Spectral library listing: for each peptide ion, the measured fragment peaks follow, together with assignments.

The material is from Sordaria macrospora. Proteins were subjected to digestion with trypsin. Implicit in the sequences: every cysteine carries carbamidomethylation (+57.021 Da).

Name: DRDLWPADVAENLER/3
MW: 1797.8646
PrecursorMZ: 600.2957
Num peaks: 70
126.461 1
126.471 1
126.488 2
129.102 2
130.065 6
136.076 2
141.009 1
141.102 6 int. PA-CO
159.091 15 W immonium
169.097 6 int. PA
171.112 2 int. VA
173.092 2 int. AE-CO
175.119 13 y1
184.112 1
187.087 5
187.107 7 int. DV-CO
201.088 2 int. AE
212.140 1
215.102 1 int. DV
228.134 2 int. NL
267.109 1
272.134 2 b2
284.123 38 int. PAD
294.183 2
304.165 1 y2
329.669 2
339.657 1
355.197 3
357.595 1
370.137 2 b3-NH3
370.777 1
378.195 2
387.163 8 b3
413.718 2
417.244 3 y3
418.919 1
472.247 3
483.216 2 b4-NH3
500.246 22 b4
514.255 2
531.288 23 y4
549.940 1
557.280 3 y10²⁺
571.293 2
642.322 7 y5-H2O
654.321 3
658.331 16 a5
660.331 37 y5
686.324 100 b5
712.336 2
713.353 2 y6-H2O
714.336 2 y6-NH3
731.367 76 y6
751.871 2
792.377 2
826.409 3
830.438 21 y7
831.431 2
854.416 13 b7
886.467 2
897.465 2
928.436 4 y8-NH3
945.259 1
945.463 42 y8
969.440 71 b8
973.525 5
1016.509 16 y9
1068.497 3
1113.549 9 y10
1318.436 2
Estimated probability: 0.99

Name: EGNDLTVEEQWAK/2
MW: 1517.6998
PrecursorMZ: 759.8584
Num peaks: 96
126.478 2
126.500 1
129.102 4 y1-H2O
130.065 1
130.086 4 y1-NH3
147.113 8 y1
159.092 4 W immonium
169.061 9 b2-H2O
172.072 1 int. GN
173.129 2
187.071 2 b2
201.124 4 y2-NH3
215.140 1 int. LT
218.150 11 y2
229.118 4 int. DL
230.077 4 int. ND
238.082 2
243.134 1
258.107 1 int. EQ
270.071 1
283.104 31 b3-H2O
284.086 1 b3-NH3
287.097 5 int. GND
301.115 4 b3
312.155 2 int. DLT-H2O
330.166 3 int. DLT
334.114 2
337.152 2
343.160 2 int. NDL
352.124 10
355.162 4
369.138 2 int. EEQ-H2O
370.136 7
380.120 1
381.104 8
383.157 2
387.151 5 int. EEQ
387.201 1 y3-NH3
398.130 51 b4-H2O
399.118 2 b4-NH3
400.183 1 int. GNDL
404.229 21 y3
416.141 11 b4
426.189 2
448.180 6
466.194 7
483.218 4
484.204 11
486.221 1 int. VEEQ
501.231 6 a5
511.212 5 b5-H2O
512.201 1 b5-NH3
514.277 2 y4-H2O
515.258 5 y4-NH3
529.228 2 b5
532.286 11 y4
555.224 1
569.255 1
576.238 2
577.224 5
587.267 2
594.251 13
595.239 7
598.228 1
612.264 9 b6-H2O
613.246 2 b6-NH3
643.320 2 y5-H2O
644.289 4
661.330 19 y5
665.331 1
672.306 2
693.316 3
694.302 2
705.299 4
743.341 1
745.335 1
755.330 2
772.362 8 y6-H2O
773.343 3 y6-NH3
790.371 46 y6
826.360 1
844.376 2
871.426 1 y7-H2O
889.441 50 y7
890.430 1
905.412 2
972.464 5
990.489 100 y8
991.478 1
1085.559 2 y9-H2O
1103.572 24 y9
1200.595 1 y10-H2O
1218.592 9 y10
1257.609 1
1297.592 1
1443.839 2
Estimated probability: 0.99

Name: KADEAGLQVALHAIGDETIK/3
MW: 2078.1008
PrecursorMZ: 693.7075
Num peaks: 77
143.118 2 int. GL-CO
147.113 22 y1
155.118 3
157.384 2
159.092 2
171.114 2 int. GL
183.112 2 b2-NH3
187.073 2 int. AD
191.118 3
200.139 6 b2
200.458 2
209.103 3 int. HA
215.139 3 int. TI
219.113 2
228.132 2 int. QV
234.123 3
260.197 10 y2
262.119 9
299.170 3 int. GLQ
315.167 7 b3
316.116 2 int. ADE
322.188 3 int. ALH
361.245 4 y3
391.159 14
456.739 4 b9²⁺
472.278 3 y4-H2O
487.227 3
490.285 14 y4
492.762 3
504.247 3
515.245 3 b5
572.263 5 b6
584.267 3
601.293 14
617.831 1
634.350 3
652.850 4 b13²⁺
653.354 8
662.334 22 y6
672.330 11
685.347 13 b7
688.039 5 precursor-NH3³⁺
688.362 5
709.891 3
749.352 3
771.395 10
775.420 25 y7
776.411 14
782.946 4 y15²⁺
783.430 9
795.913 3
796.394 3 b8-NH3
813.410 22 b8
818.953 5
837.415 4
838.400 3
846.456 47 y8
860.435 12
883.480 5
884.478 13
901.955 14 b18-NH3²⁺
910.953 5
912.467 7 b9
940.986 10
965.491 4 b10-H2O
967.500 4 y19-NH3²⁺
976.513 22
983.514 100 b10
997.556 5
1017.434 3
1034.121 3
1096.602 52 b11
1167.615 11
1168.633 13
1233.657 22 b12
1266.714 8 y12
1589.814 12 b16
Estimated probability: 0.99

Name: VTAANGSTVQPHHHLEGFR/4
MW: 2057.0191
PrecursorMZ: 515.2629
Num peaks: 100
143.077 7
144.076 2 int. NG-CO
145.097 15 int. TA-CO
155.081 1 int. TA-H2O
155.118 4
166.061 2
169.060 1
172.072 5 int. NG
173.092 16 int. TA
173.128 34 a2
175.119 5 y1
183.113 19 b2-H2O
186.088 5 int. AN
197.502 3
201.123 17 b2
207.124 2 int. PH-CO
208.108 2
210.087 1
228.098 3
228.134 3 int. VQ
235.119 15 int. PH
241.094 1 int. NGS-H2O
243.108 2 int. ANG
244.128 4 int. TAA
254.150 13 b3-H2O
259.103 1 int. NGS
272.159 1 b3
275.125 4 int. HH
285.117 2
295.104 1
299.173 1
307.101 2
313.115 1
314.146 1 int. AANG
325.112 2
327.164 1
342.140 2
345.174 1 int. GSTV
372.178 3 int. PHH
377.526 1
378.136 2
379.208 14 y3
396.150 2
406.171 1
441.209 1
448.731 2
455.222 2
480.917 1
491.231 1
495.215 1
503.919 1
508.251 10 y4
517.262 4
521.753 1
522.251 2
534.936 1
555.271 1
560.943 2
565.787 17
579.275 1
584.607 1
590.954 2
620.308 8 y10-H2O²⁺
621.801 3
622.337 6
629.814 3
666.315 1
684.329 2 b8-H2O
729.874 10
755.376 2
758.394 46 y6
764.378 1 y13-NH3²⁺
773.389 11
801.901 14
832.402 2
850.409 2
864.389 1
885.922 3
894.445 9
895.455 49 y7
899.932 2
1032.504 25 y8
1111.544 7 y9-H2O
1129.567 100 y9
1240.615 50
1257.621 4 y10
1356.688 14 y11
1440.720 3 y12-NH3
1457.737 25 y12
1544.767 14 y13
1584.774 5 y14-NH3
1601.790 22 y14
1611.780 2
1612.775 4
1615.938 1
1681.779 18
1698.786 3
1698.808 11 y15-NH3
1715.829 15 y15
1769.833 13 y16-NH3
Estimated probability: 0.99

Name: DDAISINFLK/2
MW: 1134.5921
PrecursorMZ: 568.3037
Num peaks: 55
84.081 1 K-NH3 immonium
86.097 26 L/I immonium
88.040 3 a1
120.081 1 F immonium
129.102 3 y1-H2O
130.086 3 y1-NH3
147.113 8 y1
157.133 11 int. AI-CO
159.077 3
173.129 3 int. IS-CO
185.055 20
185.129 3 int. AI
201.123 6 int. IS
203.066 22 a2
228.134 2 int. IN
231.061 76 b2
234.124 3 int. NF-CO
256.094 4
260.197 9 y2
262.119 6 int. NF
272.160 1 int. AIS
274.103 17 a3
284.089 3 b3-H2O
301.840 2
302.098 71 b3
315.166 17 int. SIN
351.166 2
369.178 11
371.119 2
375.205 10 int. INF
387.186 1 a4
407.265 10 y3
415.181 2 b4
428.250 1 int. ISIN
434.240 6
444.222 7
462.235 15 int. SINF
484.206 2 b5-H2O
504.281 4 y4-NH3
521.308 20 y4
530.293 4
539.895 1
547.320 4
557.308 4
575.318 6
634.394 12 y5
703.411 2 y6-H2O
704.399 2 y6-NH3
721.424 100 y6
759.118 1
816.500 2 y7-H2O
834.510 29 y7
905.541 12 y8
960.971 1
1028.651 1
Estimated probability: 0.99

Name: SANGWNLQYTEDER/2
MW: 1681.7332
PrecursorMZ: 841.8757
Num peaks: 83
129.103 1
131.082 9 a2
158.093 1 y1-NH3
159.077 9 b2
159.091 12 W immonium
172.072 5 int. NG
175.119 12 y1
196.950 2
200.140 1
255.108 2 b3-H2O
271.104 4
273.120 2 b3
284.103 1
285.119 2
300.135 6
301.130 2 int. WN
304.161 50 y2
312.130 4 b4-H2O
313.127 1
330.140 13 b4
341.124 4
358.152 10 int. NGW
371.166 1
384.165 3
412.159 2
414.175 1
419.188 9 y3
427.164 1
454.178 1
455.163 1
470.212 2
471.194 11
481.182 3
487.208 4
488.224 11 a5
498.209 3 b5-H2O
499.194 5 b5-NH3
516.222 5 b5
523.214 1
530.221 1 y4-H2O
548.232 9 y4
567.246 1
568.212 6
585.268 3
595.220 4
596.208 6
612.253 1 b6-H2O
613.237 8 b6-NH3
630.262 4 b6
649.279 31 y5
681.293 2
696.307 2
698.321 1
708.310 2
709.286 1
725.330 2 b7-H2O
726.320 7 b7-NH3
743.345 6 b7
754.322 1 y12-NH3²⁺
794.329 3 y6-H2O
812.342 66 y6
833.364 3 precursor-NH3²⁺
836.372 1
854.370 2
905.380 1
922.388 12 y7-H2O
923.377 21 y7-NH3
940.402 59 y7
941.392 3
950.382 1
1035.466 1 y8-H2O
1036.519 1
1053.485 56 y8
1132.487 1
1149.505 2
1150.511 10 y9-NH3
1167.521 100 y9
1336.555 1
1353.603 20 y10
1393.597 1 y11-NH3
1410.629 24 y11
1411.614 2
1524.658 6 y12
Estimated probability: 0.99